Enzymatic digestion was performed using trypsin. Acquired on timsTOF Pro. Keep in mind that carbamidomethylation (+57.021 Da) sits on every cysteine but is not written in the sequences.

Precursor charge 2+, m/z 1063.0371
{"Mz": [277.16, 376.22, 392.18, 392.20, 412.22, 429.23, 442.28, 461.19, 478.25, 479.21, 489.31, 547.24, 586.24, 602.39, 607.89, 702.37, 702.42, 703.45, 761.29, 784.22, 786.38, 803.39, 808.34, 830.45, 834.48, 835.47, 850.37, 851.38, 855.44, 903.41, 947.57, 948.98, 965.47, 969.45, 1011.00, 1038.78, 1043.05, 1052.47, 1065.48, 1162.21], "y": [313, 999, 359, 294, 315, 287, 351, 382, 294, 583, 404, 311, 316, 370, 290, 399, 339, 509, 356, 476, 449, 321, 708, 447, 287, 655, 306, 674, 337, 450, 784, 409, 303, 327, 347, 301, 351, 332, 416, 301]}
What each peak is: none made
Peptide: unidentified